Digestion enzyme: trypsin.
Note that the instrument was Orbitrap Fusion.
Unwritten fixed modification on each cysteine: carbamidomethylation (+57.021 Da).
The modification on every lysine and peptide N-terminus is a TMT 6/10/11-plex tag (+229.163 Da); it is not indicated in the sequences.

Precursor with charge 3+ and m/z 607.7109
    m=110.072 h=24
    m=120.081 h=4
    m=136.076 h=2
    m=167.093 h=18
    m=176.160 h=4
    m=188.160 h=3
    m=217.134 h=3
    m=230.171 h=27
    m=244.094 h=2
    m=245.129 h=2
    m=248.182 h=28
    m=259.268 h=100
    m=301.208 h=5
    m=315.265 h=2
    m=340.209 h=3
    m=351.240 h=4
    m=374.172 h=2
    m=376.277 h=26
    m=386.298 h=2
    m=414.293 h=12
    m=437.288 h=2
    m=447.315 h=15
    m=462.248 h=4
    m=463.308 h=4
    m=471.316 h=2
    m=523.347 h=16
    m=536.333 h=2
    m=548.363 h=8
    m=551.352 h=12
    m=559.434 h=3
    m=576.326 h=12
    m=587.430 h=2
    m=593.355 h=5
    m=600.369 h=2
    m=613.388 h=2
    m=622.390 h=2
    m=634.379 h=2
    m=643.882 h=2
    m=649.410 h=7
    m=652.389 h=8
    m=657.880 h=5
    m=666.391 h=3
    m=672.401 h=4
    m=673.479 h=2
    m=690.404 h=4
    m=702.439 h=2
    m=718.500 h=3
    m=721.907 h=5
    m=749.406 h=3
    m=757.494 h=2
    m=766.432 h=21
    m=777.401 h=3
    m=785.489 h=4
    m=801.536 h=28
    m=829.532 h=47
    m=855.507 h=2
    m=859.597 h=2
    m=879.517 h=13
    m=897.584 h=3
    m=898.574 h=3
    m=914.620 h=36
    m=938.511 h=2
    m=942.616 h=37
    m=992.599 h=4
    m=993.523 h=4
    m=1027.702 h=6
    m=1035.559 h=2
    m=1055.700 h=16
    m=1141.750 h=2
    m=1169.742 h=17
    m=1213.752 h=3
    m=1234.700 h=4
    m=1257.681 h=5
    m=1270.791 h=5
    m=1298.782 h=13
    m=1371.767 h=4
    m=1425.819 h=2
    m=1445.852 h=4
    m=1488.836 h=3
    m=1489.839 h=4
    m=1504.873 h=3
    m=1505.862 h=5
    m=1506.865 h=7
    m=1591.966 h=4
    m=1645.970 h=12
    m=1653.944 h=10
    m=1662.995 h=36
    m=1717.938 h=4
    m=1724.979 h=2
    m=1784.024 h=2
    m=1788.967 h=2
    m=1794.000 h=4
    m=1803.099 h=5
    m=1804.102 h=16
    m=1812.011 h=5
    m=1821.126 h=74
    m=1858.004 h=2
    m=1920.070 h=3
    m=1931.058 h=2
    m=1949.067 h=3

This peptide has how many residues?
Peptide length = 9 residues.

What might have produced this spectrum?
KNQLINEFK [99%]

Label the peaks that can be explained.
  376.277 y1+ +K
  523.347 y2+ +F
  652.389 y3+ +E
  766.432 y4+ +N
  879.517 y5+ +I
  992.599 y6+ +L
  1234.700 y8+ +NQ
  587.430 b1+ +K
  351.240 b2++ +N
  829.532 b3+ +Q
  942.616 b4+ +L
  1055.700 b5+ +I
  1169.742 b6+ +N
  1298.782 b7+ +E
  1445.852 b8+ +F
  634.379 y3-H2O+
  749.406 y4-NH3+
  559.434 a1+
  673.479 a2+
  801.536 a3+
  914.620 a4+
  1027.702 a5+
  1141.750 a6+
  1270.791 a7+
  1821.126 parent+
  120.081 Imm-F
  230.171 tag ion

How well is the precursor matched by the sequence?
Error -1.1 ppm vs. calculated m/z 607.7116.